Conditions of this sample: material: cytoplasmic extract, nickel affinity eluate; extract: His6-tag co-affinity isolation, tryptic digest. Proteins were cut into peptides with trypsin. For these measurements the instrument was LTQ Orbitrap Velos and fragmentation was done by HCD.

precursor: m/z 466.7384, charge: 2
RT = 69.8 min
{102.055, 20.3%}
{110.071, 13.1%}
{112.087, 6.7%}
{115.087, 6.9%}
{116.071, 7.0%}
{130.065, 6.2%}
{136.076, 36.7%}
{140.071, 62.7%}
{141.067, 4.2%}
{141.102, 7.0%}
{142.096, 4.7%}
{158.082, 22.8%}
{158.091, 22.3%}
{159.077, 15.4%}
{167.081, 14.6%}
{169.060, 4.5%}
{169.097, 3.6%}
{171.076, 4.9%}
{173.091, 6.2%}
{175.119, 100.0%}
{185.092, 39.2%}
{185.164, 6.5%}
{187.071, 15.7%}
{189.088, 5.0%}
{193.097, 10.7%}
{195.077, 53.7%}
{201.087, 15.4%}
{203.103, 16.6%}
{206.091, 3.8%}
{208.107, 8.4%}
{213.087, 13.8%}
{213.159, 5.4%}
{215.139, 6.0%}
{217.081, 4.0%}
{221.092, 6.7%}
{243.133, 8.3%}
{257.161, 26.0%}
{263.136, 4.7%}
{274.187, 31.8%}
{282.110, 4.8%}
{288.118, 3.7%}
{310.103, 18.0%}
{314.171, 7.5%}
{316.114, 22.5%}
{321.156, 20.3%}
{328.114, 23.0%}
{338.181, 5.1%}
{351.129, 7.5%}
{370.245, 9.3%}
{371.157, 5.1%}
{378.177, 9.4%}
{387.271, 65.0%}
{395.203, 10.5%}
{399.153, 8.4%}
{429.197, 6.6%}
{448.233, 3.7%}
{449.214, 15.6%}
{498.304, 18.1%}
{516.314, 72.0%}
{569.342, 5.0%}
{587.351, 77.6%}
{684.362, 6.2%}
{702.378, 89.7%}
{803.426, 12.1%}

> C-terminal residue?
Arginine (R).

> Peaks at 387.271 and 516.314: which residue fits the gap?
The spacing comes out at 129.043. That corresponds to glutamate (E), residue mass 129.043.

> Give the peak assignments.
a1 102.055
imm(R-NH3) 112.087
y1-NH3 158.091
internal-DA-CO 159.077
internal-AE-CO 173.091
y1 175.119
internal-LV-CO 185.164
internal-DA 187.071
internal-TD-CO 189.088
internal-AE 201.087
a2 203.103
b2-H2O 213.087
internal-LV 213.159
internal-EL-CO 215.139
internal-TD 217.081
internal-EL 243.133
y2-NH3 257.161
y2 274.187
internal-TDA 288.118
internal-AEL 314.171
internal-DAE 316.114
b3-H2O 328.114
y3-NH3 370.245
y3 387.271
b4-H2O 399.153
internal-DAEL 429.197
y4-H2O 498.304
y4 516.314
y5-H2O 569.342
y5 587.351
y6-H2O 684.362
y6 702.378
y7 803.426

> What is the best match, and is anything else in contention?
ETDAELVR (prob. 0.99)